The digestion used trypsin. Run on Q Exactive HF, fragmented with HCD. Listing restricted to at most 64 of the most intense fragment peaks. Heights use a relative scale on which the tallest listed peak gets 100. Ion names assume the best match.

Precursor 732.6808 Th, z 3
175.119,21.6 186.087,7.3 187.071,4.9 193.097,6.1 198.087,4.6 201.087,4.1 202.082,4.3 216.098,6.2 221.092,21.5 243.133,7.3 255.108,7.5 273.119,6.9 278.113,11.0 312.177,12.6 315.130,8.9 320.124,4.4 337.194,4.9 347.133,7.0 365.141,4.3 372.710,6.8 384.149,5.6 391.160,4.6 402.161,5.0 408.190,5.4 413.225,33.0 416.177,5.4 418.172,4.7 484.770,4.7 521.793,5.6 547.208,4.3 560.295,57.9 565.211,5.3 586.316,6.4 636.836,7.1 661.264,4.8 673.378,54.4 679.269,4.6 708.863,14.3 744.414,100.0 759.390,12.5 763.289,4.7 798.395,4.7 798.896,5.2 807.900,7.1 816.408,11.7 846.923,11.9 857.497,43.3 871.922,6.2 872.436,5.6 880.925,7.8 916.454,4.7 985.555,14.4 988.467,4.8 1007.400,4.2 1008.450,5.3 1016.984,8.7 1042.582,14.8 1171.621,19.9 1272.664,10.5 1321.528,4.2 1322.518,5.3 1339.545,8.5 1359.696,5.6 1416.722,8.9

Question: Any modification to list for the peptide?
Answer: None.

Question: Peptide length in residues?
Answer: Length: 21 residues.

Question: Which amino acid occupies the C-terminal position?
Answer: Arginine [R].

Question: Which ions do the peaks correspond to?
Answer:
175.119,y1
186.087,int GQ
187.071,int EG
193.097,a2
198.087,int NT-H2O
201.087,int AE
202.082,int GGS
216.098,int NT
221.092,b2
255.108,int NTG-H2O
273.119,int NTG
278.113,b3
312.177,y2
315.130,int AEN
337.194,y5++
347.133,b4-H2O
365.141,b4
372.710,y6++
402.161,int SAEN
413.225,y3
416.177,int AENT
418.172,b5-H2O
484.770,y8-NH3++
521.793,y9++
547.208,b6-H2O
560.295,y4
586.316,y10++
636.836,y11++
661.264,b7-H2O
673.378,y5
679.269,b7
708.863,y13++
744.414,y6
759.390,y14++
763.289,b8-NH3
807.900,y15-NH3++
816.408,y15++
857.497,y7
871.922,y16-H2O++
880.925,y16++
916.454,y17++
985.555,y8
988.467,y19++
1007.400,b11-H2O
1016.984,y20++
1042.582,y9
1171.621,y10
1272.664,y11
1321.528,b14-H2O
1322.518,b14-NH3
1339.545,b14
1359.696,y12
1416.722,y13

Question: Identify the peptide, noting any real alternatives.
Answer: YGGSAENTGSTEGQIALFTHR
Estimated probability: 0.99
Competing matches: -

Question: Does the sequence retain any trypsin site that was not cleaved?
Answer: None.

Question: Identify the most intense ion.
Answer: For m/z 744.414, the assignment is y6: the last 6 residues (ALFTHR), charge 1+.

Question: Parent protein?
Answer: Small ribosomal subunit protein uS15 (rpsO, A0A1H4JEU9, Maribacter dokdonensis), residues 15 to 35.